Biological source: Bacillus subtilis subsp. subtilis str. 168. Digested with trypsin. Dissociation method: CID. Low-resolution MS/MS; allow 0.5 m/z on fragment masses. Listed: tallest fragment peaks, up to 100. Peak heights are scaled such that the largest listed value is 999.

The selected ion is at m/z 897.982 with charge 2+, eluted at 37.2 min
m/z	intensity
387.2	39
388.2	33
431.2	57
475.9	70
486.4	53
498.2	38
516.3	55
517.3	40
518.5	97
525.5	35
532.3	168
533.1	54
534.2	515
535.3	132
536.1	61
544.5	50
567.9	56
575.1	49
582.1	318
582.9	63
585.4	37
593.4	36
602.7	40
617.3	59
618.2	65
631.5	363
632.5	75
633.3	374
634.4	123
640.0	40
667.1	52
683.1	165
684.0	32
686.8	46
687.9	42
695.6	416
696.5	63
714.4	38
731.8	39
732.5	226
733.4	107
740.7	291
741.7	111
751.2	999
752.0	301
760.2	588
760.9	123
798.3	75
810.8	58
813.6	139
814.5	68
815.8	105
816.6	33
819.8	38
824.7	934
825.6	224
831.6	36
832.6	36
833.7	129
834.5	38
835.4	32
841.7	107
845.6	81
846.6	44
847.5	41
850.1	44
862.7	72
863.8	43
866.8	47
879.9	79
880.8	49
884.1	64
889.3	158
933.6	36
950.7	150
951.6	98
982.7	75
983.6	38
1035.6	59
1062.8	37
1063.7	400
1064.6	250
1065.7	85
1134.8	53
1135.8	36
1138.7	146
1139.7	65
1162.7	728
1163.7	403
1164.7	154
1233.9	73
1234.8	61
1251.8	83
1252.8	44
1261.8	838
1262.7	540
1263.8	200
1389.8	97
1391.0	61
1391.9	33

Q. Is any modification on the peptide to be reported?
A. No, nothing to report.

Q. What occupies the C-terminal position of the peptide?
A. E (glutamate).

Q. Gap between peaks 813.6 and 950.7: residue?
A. The two peaks differ by 137.1; this matches histidine (H), residue mass 137.1.

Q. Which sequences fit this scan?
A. ISDDIIRHIVVKEEE 99%

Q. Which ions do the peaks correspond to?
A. 431.2 b4, 532.3 b9++, 534.2 y4, 535.3 y4 iso1, 582.1 b10++, 631.5 b11++, 633.3 y5, 634.4 y5 iso1, 683.1 y11++, 695.6 b12++, 714.4 y6-H2O, 732.5 y6, 733.4 y6 iso1, 740.7 y12++, 760.2 b13++, 813.6 b7, 814.5 b7 iso1, 824.7 b14++, 841.7 y14++, 845.6 y7, 846.6 y7 iso1, 889.3 parent-H2O++, 933.6 b8-NH3, 950.7 b8, 951.6 b8 iso1, 1035.6 a9, 1063.7 b9, 1064.6 b9 iso1, 1138.7 y9, 1139.7 y9 iso1, 1162.7 b10, 1163.7 b10 iso1, 1251.8 y10, 1252.8 y10 iso1, 1261.8 b11, 1262.7 b11 iso1, 1389.8 b12, 1391.0 b12 iso1

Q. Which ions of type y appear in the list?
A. y4, y5, y6, y7, y9, y10, y11, y12 and y14.

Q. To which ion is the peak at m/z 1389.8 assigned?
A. m/z 1389.8 is assigned as b12, that is, the first 12 residues (ISDDIIRHIVVK), charge 1+.

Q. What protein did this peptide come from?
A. Small ribosomal subunit protein bS6 (rpsF, P21468), residues 81 to 95.